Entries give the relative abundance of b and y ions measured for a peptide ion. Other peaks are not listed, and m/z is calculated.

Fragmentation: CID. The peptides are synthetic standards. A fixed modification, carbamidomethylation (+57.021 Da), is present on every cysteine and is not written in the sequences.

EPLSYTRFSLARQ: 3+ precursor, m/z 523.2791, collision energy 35
147.076;1 y1 | 152.092;1 y2 2+ | 227.103;1 b2
244.153;9 y4 2+ | 287.669;2 y5 2+ | 303.178;4 y2
340.187;1 b3 | 361.203;4 y6 2+ | 374.215;53 y3
424.219;3 b7 2+ | 427.219;1 b4 | 439.254;22 y7 2+
487.299;39 y4 | 489.778;100 y8 2+ | 497.753;4 b8 2+
541.269;1 b9 2+ | 571.309;89 y9 2+ | 574.331;11 y5
590.282;2 b5 | 597.811;1 b10 2+ | 614.825;65 y10 2+
633.330;3 b11 2+ | 671.367;20 y11 2+ | 691.330;2 b6
711.380;19 b12 2+ | 721.399;8 y6 | 847.431;1 b7
877.500;1 y7 | 978.548;1 y8

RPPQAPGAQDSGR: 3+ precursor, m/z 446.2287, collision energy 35
175.119;1 y1 | 217.603;1 y4 2+ | 232.140;2 y2
240.140;4 b4 2+ | 254.161;5 b2 | 275.658;19 b5 2+
281.633;8 y5 2+ | 317.151;4 y6 2+ | 319.172;7 y3
324.185;9 b6 2+ | 352.696;5 b7 2+ | 388.214;26 b8 2+
394.188;100 y8 2+ | 429.707;12 y9 2+ | 434.199;24 y4
452.243;3 b9 2+ | 479.272;11 b4 | 509.757;9 b10 2+
542.263;6 y11 2+ | 550.310;54 b5 | 553.273;3 b11 2+
562.258;20 y5 | 581.784;1 b12 2+ | 633.295;3 y6
647.362;1 b6 | 690.317;5 y7 | 704.384;3 b7
775.421;5 b8 | 787.369;14 y8 | 858.406;2 y9
903.480;1 b9 | 986.465;1 y10

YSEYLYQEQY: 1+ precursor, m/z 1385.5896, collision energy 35
439.182;2 y3 | 543.209;4 b4 | 567.241;19 y4
656.293;16 b5 | 730.304;39 y5 | 819.356;25 b6
843.388;18 y6 | 947.415;47 b7 | 1006.452;16 y7
1076.457;82 b8 | 1135.494;9 y8 | 1204.516;100 b9
1222.526;3 y9

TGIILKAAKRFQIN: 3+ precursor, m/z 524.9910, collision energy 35
159.076;5 b2 | 246.145;4 y2 | 272.160;22 b3
313.715;1 b6 2+ | 339.190;1 y5 2+ | 349.234;1 b7 2+
374.203;1 y3 | 385.245;8 b4 | 403.238;2 y6 2+
438.756;3 y7 2+ | 448.800;1 b9 2+ | 474.275;13 y8 2+
498.329;7 b5 | 521.272;1 y4 | 526.851;1 b10 2+
600.385;5 b11 2+ | 626.424;2 b6 | 664.414;23 b12 2+
677.373;7 y5 | 697.461;2 b7 | 707.948;80 y12 2+
720.956;100 b13 2+ | 736.459;42 y13 2+ | 768.498;2 b8
805.468;3 y6 | 876.505;3 y7 | 896.593;1 b9
947.542;5 y8 | 1052.694;1 b10 | 1075.637;1 y9
1188.721;1 y10 | 1199.762;1 b11

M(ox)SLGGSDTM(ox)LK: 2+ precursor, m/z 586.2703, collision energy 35
235.075;21 b2 | 260.197;1 y2 | 312.157;1 y5 2+
348.159;27 b3 | 384.184;1 y7 2+ | 405.180;6 b4
407.232;2 y3 | 412.695;1 y8 2+ | 462.202;2 b5
469.237;3 y9 2+ | 508.280;8 y4 | 512.753;1 y10 2+
549.234;1 b6 | 623.307;7 y5 | 664.261;4 b7
710.339;10 y6 | 765.308;1 b8 | 767.360;26 y7
824.382;100 y8 | 912.344;2 b9 | 937.466;26 y9
1024.498;4 y10 | 1025.428;4 b10

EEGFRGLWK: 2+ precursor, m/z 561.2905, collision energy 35
252.152;1 y4 2+ | 259.092;4 b2 | 310.145;1 b5 2+
316.114;9 b3 | 330.203;1 y5 2+ | 333.192;33 y2
395.198;1 b7 2+ | 403.737;2 y6 2+ | 432.248;100 y7 2+
446.276;3 y3 | 463.182;1 b4 | 488.238;21 b8 2+
496.769;88 y8 2+ | 503.298;18 y4 | 619.283;8 b5
659.399;10 y5 | 676.305;4 b6 | 789.389;53 b7
806.467;5 y6 | 863.489;35 y7 | 975.468;92 b8
992.531;4 y8

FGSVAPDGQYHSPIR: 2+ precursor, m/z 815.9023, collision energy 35
288.203;1 y2 | 292.129;1 b3 | 385.256;6 y3
391.198;1 b4 | 462.235;6 b5 | 472.288;12 y4
479.249;5 y8 2+ | 536.762;2 y9 2+ | 559.287;1 b6
580.262;1 b11 2+ | 585.289;27 y10 2+ | 609.347;9 y5
620.807;25 y11 2+ | 670.341;5 y12 2+ | 672.304;1 b13 2+
674.314;8 b7 | 713.857;6 y13 2+ | 731.336;1 b8
742.368;6 y14 2+ | 772.410;10 y6 | 859.394;1 b9
900.469;2 y7 | 957.490;29 y8 | 1022.458;2 b10
1072.517;4 y9 | 1159.517;10 b11 | 1169.570;100 y10
1240.607;19 y11 | 1246.549;7 b12 | 1339.675;1 y12
1456.686;3 b14 | 1483.729;1 y14

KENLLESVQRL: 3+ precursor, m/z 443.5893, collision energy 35
132.102;5 y1 | 208.634;2 y3 2+ | 243.140;3 b4 2+
258.145;4 b2 | 258.169;4 y4 2+ | 288.203;14 y2
299.682;24 b5 2+ | 301.685;27 y5 2+ | 364.203;35 b6 2+
366.206;53 y6 2+ | 372.188;3 b3 | 407.719;16 b7 2+
416.262;100 y3 | 422.748;5 y7 2+ | 457.253;42 b8 2+
479.290;1 y8 2+ | 485.272;29 b4 | 515.330;10 y4
521.282;15 b9 2+ | 536.311;1 y9 2+ | 598.356;25 b5
599.333;35 b10 2+ | 602.362;28 y5 | 727.398;15 b6
731.405;17 y6 | 814.430;5 b7 | 913.499;2 b8